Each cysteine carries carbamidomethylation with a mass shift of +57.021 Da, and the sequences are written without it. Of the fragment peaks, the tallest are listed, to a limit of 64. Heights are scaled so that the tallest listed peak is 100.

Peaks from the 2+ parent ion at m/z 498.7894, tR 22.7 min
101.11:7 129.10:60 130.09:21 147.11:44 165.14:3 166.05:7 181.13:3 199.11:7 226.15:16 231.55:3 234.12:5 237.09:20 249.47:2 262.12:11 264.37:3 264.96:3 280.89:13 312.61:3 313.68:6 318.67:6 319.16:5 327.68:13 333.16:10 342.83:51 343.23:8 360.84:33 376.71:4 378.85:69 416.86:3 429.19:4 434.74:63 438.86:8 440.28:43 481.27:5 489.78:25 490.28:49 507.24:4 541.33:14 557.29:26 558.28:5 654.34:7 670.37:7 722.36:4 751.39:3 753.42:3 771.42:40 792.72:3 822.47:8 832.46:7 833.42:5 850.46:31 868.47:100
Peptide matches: {"KPTETPPVK": 0.99}
Share of listed intensity explained: 68%; Protein: Transforming acidic coiled-coil-containing protein 2 (TACC2, O95359); Residues: 2143-2151; Species: Homo sapiens; Neutral mass: 995.564 Da; Residues whose order the peaks leave open: none
Ion assignments:
101.11 7 a1
129.10 60 y1-H2O
130.09 21 y1-NH3
147.11 44 y1
165.14 3 ?
166.05 7 ?
181.13 3 ?
199.11 7 int. PT
226.15 16 b2
231.55 3 ?
234.12 5 ?
237.09 20 ?
249.47 2 ?
262.12 11 ?
264.37 3 ?
264.96 3 ?
280.89 13 ?
312.61 3 ?
313.68 6 ?
318.67 6 b6-H2O++
319.16 5 b6-NH3++
327.68 13 b6++
333.16 10 ?
342.83 51 ?
343.23 8 y3
360.84 33 ?
376.71 4 ?
378.85 69 ?
416.86 3 ?
429.19 4 ?
434.74 63 y8++
438.86 8 ?
440.28 43 y4
481.27 5 ?
489.78 25 precursor-H2O++
490.28 49 precursor-NH3++
507.24 4 ?
541.33 14 y5
557.29 26 b5
558.28 5 ?
654.34 7 b6
670.37 7 y6
722.36 4 ?
751.39 3 b7
753.42 3 ?
771.42 40 y7
792.72 3 ?
822.47 8 a8
832.46 7 b8-H2O
833.42 5 ?
850.46 31 b8
868.47 100 y8

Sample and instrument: The origin of the sample is Homo sapiens. Proteins were cut into peptides with trypsin. The technique used to fragment the peptides was HCD.